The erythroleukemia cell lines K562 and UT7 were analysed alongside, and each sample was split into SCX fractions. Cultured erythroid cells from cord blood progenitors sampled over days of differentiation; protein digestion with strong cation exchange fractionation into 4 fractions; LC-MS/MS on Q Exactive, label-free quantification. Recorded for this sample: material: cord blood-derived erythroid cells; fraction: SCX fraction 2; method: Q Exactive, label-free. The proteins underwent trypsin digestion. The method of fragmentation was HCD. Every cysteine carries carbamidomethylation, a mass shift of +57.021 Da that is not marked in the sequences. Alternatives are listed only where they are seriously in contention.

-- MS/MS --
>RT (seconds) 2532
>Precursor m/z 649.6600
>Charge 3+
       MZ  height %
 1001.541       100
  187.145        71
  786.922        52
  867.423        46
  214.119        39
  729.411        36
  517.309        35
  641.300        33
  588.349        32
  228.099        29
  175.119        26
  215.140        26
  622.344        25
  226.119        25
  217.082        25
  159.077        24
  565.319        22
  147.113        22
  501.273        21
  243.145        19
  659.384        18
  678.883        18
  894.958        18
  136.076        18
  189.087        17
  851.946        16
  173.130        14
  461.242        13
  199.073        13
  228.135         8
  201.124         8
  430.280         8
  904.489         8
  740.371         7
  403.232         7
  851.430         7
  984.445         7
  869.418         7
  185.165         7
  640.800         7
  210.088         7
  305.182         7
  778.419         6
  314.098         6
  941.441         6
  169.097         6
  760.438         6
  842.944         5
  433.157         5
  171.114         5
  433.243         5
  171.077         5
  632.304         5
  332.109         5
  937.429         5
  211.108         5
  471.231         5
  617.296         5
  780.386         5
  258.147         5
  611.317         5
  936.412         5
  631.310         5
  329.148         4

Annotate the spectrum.
* 1001.541 = y(11)
* 187.145 = internal TL-CO
* 786.922 = y(16)++
* 729.411 = y(15)++
* 517.309 = y(5)
* 588.349 = y(6)
* 228.099 = b(3)-H2O
* 175.119 = y(1)
* 215.140 = internal TL
* 622.344 = y(13)++
* 217.082 = internal SE
* 159.077 = b(2)
* 565.319 = y(12)++
* 501.273 = y(11)++
* 243.145 = internal NK
* 659.384 = y(7)
* 678.883 = y(14)++
* 894.958 = y(18)++
* 189.087 = internal ST
* 199.073 = internal SE-H2O
* 228.135 = internal LN
* 430.280 = y(4)
* 904.489 = y(10)
* 778.419 = y(16)-NH3++
* 314.098 = internal SED-H2O
* 760.438 = y(8)
* 842.944 = y(17)-NH3++
* 433.157 = internal SEDT
* 171.077 = internal ST-H2O
* 332.109 = internal SED

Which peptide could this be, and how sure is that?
{"ASSEDTLNKPGSTAASGVVR": "90%"}